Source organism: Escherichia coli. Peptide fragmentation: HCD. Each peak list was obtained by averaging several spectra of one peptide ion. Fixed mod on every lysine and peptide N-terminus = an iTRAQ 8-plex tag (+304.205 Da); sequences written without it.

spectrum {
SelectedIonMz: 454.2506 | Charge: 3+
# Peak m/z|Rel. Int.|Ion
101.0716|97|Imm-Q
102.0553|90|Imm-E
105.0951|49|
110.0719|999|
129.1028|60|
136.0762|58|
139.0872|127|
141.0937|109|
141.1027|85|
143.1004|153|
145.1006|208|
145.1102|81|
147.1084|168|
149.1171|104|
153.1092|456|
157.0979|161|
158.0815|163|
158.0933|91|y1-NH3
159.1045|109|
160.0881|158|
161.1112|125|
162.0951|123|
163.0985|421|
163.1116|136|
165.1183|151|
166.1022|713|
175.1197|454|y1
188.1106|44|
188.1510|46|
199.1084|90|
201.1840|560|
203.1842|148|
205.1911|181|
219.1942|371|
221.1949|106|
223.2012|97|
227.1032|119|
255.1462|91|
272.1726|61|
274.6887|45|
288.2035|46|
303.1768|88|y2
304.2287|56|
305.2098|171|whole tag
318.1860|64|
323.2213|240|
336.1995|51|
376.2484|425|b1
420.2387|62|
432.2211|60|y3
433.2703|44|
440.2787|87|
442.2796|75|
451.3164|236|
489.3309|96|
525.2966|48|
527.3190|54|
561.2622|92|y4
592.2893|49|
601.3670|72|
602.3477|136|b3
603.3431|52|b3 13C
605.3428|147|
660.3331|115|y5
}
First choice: APEVVEEQR [90%]
Mods: only the fixed ones | Calculated monoisotopic mass: 1359.7301 Da | Share of listed intensity explained: 18% | Species: Escherichia coli | Order taken from the database: P2-E3